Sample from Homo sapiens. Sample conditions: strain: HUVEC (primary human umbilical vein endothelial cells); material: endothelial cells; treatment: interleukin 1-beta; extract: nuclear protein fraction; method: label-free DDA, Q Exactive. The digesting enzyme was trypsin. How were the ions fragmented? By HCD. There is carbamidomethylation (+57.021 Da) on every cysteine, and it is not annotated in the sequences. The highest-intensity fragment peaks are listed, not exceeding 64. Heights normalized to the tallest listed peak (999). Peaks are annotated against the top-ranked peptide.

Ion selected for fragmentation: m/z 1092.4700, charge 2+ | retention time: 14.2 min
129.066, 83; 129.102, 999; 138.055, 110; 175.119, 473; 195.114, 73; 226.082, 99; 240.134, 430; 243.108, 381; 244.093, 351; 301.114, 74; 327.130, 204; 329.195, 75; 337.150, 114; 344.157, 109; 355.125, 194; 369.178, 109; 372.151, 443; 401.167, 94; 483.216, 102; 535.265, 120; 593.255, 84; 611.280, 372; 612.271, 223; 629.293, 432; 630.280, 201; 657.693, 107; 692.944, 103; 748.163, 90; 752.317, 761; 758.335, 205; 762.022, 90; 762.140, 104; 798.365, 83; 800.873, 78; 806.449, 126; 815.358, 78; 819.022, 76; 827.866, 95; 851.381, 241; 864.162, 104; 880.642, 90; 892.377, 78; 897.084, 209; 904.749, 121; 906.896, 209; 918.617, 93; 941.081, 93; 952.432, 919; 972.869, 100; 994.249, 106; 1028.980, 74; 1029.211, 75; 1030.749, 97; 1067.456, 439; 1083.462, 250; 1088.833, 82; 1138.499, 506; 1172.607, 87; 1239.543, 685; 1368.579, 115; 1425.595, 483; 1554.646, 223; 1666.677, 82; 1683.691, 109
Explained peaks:
129.066  b2
175.119  y1
226.082  b3-NH3
243.108  b3
244.093  int NE
301.114  int GNE
344.157  a4
355.125  b4-NH3
372.151  b4
483.216  b5-NH3
535.265  y4
611.280  b6-H2O
612.271  b6-NH3
629.293  b6
752.317  y6
758.335  b7
815.358  b8
851.381  y7
952.432  y8
1067.456  y9
1083.462  parent-NH3++
1138.499  y10
1239.543  y11
1368.579  y12
1425.595  y13
1554.646  y14
1666.677  y15-NH3
1683.691  y15
Likeliest peptide: AGNEKEEGETADTVGCCSLR with an M+1 precursor, 0.90
Organism: Homo sapiens